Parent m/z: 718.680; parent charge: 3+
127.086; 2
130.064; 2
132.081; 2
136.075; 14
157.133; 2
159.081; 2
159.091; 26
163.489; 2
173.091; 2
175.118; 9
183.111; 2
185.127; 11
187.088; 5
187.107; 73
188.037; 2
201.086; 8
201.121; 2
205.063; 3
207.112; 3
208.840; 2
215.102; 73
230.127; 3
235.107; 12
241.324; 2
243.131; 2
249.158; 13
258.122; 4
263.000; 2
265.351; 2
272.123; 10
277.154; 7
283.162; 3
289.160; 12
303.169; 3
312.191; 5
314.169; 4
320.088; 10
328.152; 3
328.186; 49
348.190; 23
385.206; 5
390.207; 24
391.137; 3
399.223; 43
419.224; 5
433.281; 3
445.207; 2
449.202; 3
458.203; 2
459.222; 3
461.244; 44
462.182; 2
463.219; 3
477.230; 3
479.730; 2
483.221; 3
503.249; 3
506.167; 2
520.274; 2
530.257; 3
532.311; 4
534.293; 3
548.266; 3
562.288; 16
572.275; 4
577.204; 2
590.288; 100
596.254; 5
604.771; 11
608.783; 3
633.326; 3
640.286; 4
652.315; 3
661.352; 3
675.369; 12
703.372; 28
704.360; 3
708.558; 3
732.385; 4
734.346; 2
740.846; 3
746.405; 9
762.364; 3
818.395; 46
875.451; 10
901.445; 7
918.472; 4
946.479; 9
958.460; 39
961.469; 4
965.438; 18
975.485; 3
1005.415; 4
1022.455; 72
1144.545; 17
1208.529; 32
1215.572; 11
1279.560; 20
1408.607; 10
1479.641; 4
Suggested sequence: DVLAYLAEAWGM(ox)DIEATNR
Reliability: almost certain
Elemental formula: C94H144N24O32S
Theoretical neutral mass: 2153.0099 Da
Intensity explained: 88%
Protein match: Ankyrin repeat domain-containing protein 16 (ANKRD16, Q6P6B7)
Position in protein: 51-69
Taxon: Homo sapiens
Marked peaks: 590.288: y(5), 215.102: b(2), 187.107: a(2), 1022.455: y(9), 328.186: b(3), 818.395: y(7), 461.244: y(4), 399.223: b(4), 958.460: y(9)-CH4SO, 1208.529: y(10), 703.372: y(6), 159.091: immonium W, 390.207: y(3), 348.190: int LAY, 1279.560: y(11), 965.438: y(8), 562.288: b(5), 136.075: immonium Y, 249.158: int YL-CO, 235.107: int AY, 289.160: y(2), 675.369: b(6), 604.771: y(10)(2+), 185.127: int LA, 1215.572: y(11)-CH4SO, 272.123: int AEA, 320.088: int GM(ox)D, 1408.607: y(12), 875.451: b(8), 946.479: b(9), 746.405: b(7), 175.118: y(1), 201.086: int AE, 277.154: int YL, 419.224: int AYLA, 596.254: y(10)-NH3(2+), 385.206: int LAEA, 572.275: y(5)-H2O, 258.122: int AW, 314.169: int LAE, 1479.641: y(13), 640.286: y(11)(2+), 961.469: y(17)-H2O(2+), 1005.415: y(9)-NH3, 534.293: a(5), 205.063: int GM(ox), 477.230: int YLAE, 483.221: y(8)(2+), 230.127: int AW-CO, 207.112: int AY-CO, 506.167: int WGM(ox)D, 458.203: int AEAW, 157.133: int LA-CO, 462.182: int AWGM(ox), 243.131: int IE, 173.091: int AT

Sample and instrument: This one is from Homo sapiens. The sample was digested using trypsin. Which fragmentation method? HCD.